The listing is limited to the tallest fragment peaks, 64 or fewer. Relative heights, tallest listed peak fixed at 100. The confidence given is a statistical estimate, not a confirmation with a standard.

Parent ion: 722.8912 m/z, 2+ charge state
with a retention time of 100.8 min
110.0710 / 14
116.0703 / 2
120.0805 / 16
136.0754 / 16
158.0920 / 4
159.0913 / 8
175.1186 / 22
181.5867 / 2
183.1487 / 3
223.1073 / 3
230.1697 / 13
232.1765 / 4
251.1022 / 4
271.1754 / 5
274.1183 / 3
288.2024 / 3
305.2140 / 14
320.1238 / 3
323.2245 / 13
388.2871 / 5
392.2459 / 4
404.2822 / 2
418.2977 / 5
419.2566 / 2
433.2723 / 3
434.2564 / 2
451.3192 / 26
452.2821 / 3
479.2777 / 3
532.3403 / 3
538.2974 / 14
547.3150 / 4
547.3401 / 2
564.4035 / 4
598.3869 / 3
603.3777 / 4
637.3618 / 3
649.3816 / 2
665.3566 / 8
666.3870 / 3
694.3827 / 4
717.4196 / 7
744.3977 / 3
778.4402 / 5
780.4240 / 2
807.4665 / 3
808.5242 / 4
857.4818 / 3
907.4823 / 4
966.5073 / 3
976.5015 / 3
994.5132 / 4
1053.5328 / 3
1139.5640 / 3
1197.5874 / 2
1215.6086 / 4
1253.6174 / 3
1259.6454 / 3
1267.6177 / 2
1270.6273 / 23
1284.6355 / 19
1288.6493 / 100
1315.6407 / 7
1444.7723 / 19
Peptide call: (+304.21)-SSWLESYLR, near certain, 99%
PTMs: a TMTpro tag on the N-terminus
Theoretical neutral mass: 1443.7683 Da
Precursor mass error: -0.3 ppm
Intensity explained: 31%
Bonds covered: 8 of 8
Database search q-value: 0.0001
Source protein: Prostacyclin synthase (Ptgis, O35074)
Location: 254-262
Neutral mass: 1443.768 Da
Stretches of unproven order: none
Peak identities:
immonium Y	136.0754
y1-NH3	158.0920
immonium W	159.0913
y1	175.1186
y2-NH3	271.1754
y2	288.2024
tag ion	305.2140
b1	392.2459
b2	479.2777
y4	538.2974
a3	637.3618
b3	665.3566
b4	778.4402
y6	780.4240
b5	907.4823
y7	966.5073
b6-H2O	976.5015
b6	994.5132
y8	1053.5328
b7-H2O	1139.5640
p	1444.7723

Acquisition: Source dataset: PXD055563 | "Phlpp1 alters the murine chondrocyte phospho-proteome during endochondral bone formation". Species of origin: Mus musculus. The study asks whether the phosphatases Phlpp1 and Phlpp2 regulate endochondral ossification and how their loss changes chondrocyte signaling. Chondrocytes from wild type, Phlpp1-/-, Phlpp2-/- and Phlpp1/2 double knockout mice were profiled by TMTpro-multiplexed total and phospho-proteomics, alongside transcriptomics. Recorded for this sample: material: chondrocytes; extract: total protein (unenriched); fraction: 12. For digestion, trypsin was used. The measurements were made on Orbitrap Fusion Lumos.